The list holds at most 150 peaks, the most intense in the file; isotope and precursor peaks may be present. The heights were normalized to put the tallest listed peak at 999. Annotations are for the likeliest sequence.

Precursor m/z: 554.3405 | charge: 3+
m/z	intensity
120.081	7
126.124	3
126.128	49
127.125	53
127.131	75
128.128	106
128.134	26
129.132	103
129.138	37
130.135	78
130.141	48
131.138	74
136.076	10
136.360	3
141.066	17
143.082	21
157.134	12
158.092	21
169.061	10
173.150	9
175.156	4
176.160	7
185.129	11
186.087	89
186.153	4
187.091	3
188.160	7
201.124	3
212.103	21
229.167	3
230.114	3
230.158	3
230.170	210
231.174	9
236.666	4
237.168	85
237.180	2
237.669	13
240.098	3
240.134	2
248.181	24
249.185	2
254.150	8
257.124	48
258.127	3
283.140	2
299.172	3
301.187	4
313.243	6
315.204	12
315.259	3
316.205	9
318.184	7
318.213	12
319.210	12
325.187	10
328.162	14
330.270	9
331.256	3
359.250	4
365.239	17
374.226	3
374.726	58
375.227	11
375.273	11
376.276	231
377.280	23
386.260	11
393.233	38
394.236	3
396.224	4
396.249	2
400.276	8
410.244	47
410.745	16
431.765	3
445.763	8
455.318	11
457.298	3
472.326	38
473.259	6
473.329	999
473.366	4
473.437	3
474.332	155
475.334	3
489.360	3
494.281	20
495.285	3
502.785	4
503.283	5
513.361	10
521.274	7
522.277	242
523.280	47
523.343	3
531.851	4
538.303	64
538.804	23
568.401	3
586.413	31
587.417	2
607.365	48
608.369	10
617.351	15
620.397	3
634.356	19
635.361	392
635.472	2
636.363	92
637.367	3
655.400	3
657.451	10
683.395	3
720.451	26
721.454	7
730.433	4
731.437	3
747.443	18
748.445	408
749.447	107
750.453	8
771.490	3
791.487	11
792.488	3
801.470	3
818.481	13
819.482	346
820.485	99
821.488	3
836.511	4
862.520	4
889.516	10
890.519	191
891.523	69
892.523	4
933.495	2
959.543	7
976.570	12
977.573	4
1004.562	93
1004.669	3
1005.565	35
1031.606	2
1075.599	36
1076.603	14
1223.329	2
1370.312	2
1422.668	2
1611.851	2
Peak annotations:
* 376.276 = y(1)+ +K(tmt)
* 473.329 = y(2)+ +P
* 237.168 = y(2)++
* 586.413 = y(3)+ +I
* 657.451 = y(4)+ +A
* 771.490 = y(5)+ +N
* 393.233 = b(1)+ +(tmt)-Y
* 522.277 = b(2)+ +E
* 635.361 = b(3)+ +I
* 748.445 = b(4)+ +L
* 819.482 = b(5)+ +A
* 890.519 = b(6)+ +A
* 1004.562 = b(7)+ +N
* 1075.599 = b(8)+ +A
* 359.250 = y(1)-NH3+
* 455.318 = y(2)-H2O+
* 568.401 = y(3)-H2O+
* 617.351 = b(3)-H2O+
* 730.433 = b(4)-H2O+
* 801.470 = b(5)-H2O+
* 365.239 = a(1)+
* 494.281 = a(2)+
* 607.365 = a(3)+
* 720.451 = a(4)+
* 791.487 = a(5)+
* 862.520 = a(6)+
* 976.570 = a(7)+
* 143.082 = int AA
* 157.134 = int LA-CO
* 158.092 = int AN-CO
* 185.129 = int LA
* 186.087 = int AN
* 257.124 = int AAN
* 299.172 = int NAI
* 328.162 = int AANA
* 396.224 = int NAIP
* 136.076 = Imm-Y
* 230.170 = whole tag
* 126.124 = reporter ion
* 126.128 = reporter ion
* 127.125 = reporter ion
* 127.131 = reporter ion
* 128.128 = reporter ion
* 128.134 = reporter ion
* 129.132 = reporter ion
* 129.138 = reporter ion
* 130.135 = reporter ion
* 130.141 = reporter ion
* 131.138 = reporter ion
* 187.091 = int AN M+1
* 231.174 = whole tag M+1
* 237.669 = y(2)++ M+1
* 258.127 = int AAN M+1
* 377.280 = y(1)+ M+1
* 394.236 = b(1)+ M+1
* 474.332 = y(2)+ M+1
* 475.334 = y(2)+ M+2
* 495.285 = a(2)+ M+1
* 523.280 = b(2)+ M+1
* 587.417 = y(3)+ M+1
* 608.369 = a(3)+ M+1
* 636.363 = b(3)+ M+1
* 637.367 = b(3)+ M+2
* 721.454 = a(4)+ M+1
* 731.437 = b(4)-H2O+ M+1
* 749.447 = b(4)+ M+1
* 750.453 = b(4)+ M+2
* 792.488 = a(5)+ M+1
* 820.485 = b(5)+ M+1
* 821.488 = b(5)+ M+2
* 891.523 = b(6)+ M+1
* 892.523 = b(6)+ M+2
* 977.573 = a(7)+ M+1
* 1005.565 = b(7)+ M+1
* 1076.603 = b(8)+ M+1
Proposed peptides:
  (tmt)-YEILAANAIPK(tmt) - high
Modifications: a TMT 6/10/11-plex tag on the N-terminus and a TMT 6/10/11-plex tag on K11
Chemical formula: C72[13C]8H131N15[15N]2O20
Precursor error: +1.9 ppm
Share of listed intensity explained: 88%
Cleavages seen: 10 of 10
Protein: Myosin-11 (MYH11, P35749)
Species: Homo sapiens
Residues whose order the peaks leave open: none

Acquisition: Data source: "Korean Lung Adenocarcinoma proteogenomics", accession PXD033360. Taxon: Homo sapiens. Sample details: material: lung tissue; clinical group: never-smoker lung adenocarcinoma without EGFR or ALK alteration; extract: tryptic peptides, high-pH reversed-phase fraction, global proteome; fraction: 17. Enzyme used for proteolysis: trypsin. The mass spectrometer used was Q Exactive, with HCD as the fragmentation method.